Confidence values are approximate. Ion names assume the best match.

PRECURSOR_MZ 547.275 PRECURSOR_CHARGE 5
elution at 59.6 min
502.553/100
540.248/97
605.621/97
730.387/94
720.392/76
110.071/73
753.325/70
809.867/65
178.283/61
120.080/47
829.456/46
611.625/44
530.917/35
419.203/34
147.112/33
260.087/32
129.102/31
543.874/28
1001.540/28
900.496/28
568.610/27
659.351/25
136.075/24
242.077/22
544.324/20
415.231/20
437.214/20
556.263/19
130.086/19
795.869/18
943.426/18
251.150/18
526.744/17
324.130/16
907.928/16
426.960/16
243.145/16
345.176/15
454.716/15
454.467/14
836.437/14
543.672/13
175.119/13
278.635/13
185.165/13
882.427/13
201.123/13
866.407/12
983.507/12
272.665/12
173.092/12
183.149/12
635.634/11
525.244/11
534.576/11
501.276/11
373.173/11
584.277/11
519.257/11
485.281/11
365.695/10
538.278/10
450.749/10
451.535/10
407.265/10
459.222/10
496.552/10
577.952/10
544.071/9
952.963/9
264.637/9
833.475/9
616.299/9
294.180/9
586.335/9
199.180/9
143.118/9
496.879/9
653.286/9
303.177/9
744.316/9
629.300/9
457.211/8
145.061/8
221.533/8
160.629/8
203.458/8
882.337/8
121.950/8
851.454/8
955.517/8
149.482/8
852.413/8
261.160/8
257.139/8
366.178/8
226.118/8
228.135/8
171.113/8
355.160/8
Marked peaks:
- 110.07: imm H
- 120.08: imm F
- 129.10: y1-H2O+
- 130.09: y1-NH3+
- 143.12: int AV-CO
- 145.06: int SG
- 147.11: y1+
- 171.11: int AV
- 173.09: int TA
- 251.15: int HL
- 261.16: int LF
- 272.67: y4++
- 278.64: b4++
- 294.18: y2+
- 324.13: int ADH
- 365.70: y6++
- 366.18: int DHL
- 407.27: y3+
- 415.23: y7++
- 419.20: b3+
- 437.21: int ADHL
- 450.75: y8++
- 501.28: y9++
- 502.55: b12+++
- 540.25: b13+++
- 543.67: precursor-H2O^5
- 543.87: precursor-NH3^5
- 544.07: precursor-NH3^5 iso1
- 544.32: y4+
- 556.26: b4+
- 611.63: b15+++
- 659.35: y5+
- 730.39: y6+
- 744.32: b12-H2O++
- 753.33: b12++
- 809.87: b13++
- 829.46: y7+
- 866.41: b14++
- 900.50: y8+
- 907.93: b15-H2O++
- 1001.54: y9+
Interpretation: RFDHM[Oxidation]QQHSGQHLITAVADHLFK
Estimated probability: 95%
Chemical formula: C120H182N38O34S | Share of listed intensity explained: 56% | Protein: Alanyl-tRNA editing protein Aarsd1 (AARSD1, Q9BTE6) | Residues: 102-124 | Protein's organism: Homo sapiens | Order not shown by the fragments: R1-D3, M5-H12

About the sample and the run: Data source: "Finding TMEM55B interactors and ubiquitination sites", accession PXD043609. The sample originates from Homo sapiens. The sample: strain: U2OS; material: cells; genotype: overexpression of TMEM55B-GFP; extract: GFP immunoprecipitation, gel bands. Proteolytic enzyme: trypsin. Instrument: Orbitrap Fusion Lumos, HCD.